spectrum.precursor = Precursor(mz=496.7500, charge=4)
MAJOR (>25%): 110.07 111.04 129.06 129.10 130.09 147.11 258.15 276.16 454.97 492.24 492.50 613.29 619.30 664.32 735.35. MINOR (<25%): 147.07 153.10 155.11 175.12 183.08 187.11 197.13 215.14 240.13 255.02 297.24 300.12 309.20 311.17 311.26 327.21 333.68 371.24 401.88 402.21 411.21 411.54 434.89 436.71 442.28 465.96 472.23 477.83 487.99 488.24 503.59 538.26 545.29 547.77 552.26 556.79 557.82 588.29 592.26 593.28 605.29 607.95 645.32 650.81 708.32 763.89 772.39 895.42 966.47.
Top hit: (+42.01)-KRELDVEEAHAASTEEK (confidence 90%)
Precursor mass error: +8.2 ppm; Bond coverage: 11 of 16; Species: Homo sapiens; Order taken from the database: E3-L4, V6-E8, S13-E15
Assigned peaks: 492.50 p-NH3++++, 492.24 p-H2O++++, 613.29 b16+++, 129.10 y1-H2O, 147.11 y1, 130.09 y1-NH3, 110.07 imm. H, 735.35 y7, 664.32 y6, 258.15 y2-H2O, 276.16 y2, 650.81 y12++, 472.23 y9++, 605.29 y16+++, 708.32 y13++, 593.28 y5, 436.71 y8++, 333.68 b5-H2O++, 309.20 b2-H2O, 488.24 y4-H2O, 547.77 b9-H2O++, 592.26 y11-H2O++, 327.21 b2, 155.11 b2-H2O++, 556.79 b9++

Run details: Organism of origin: Homo sapiens. For digestion, trypsin was used. Precursors were fragmented using HCD.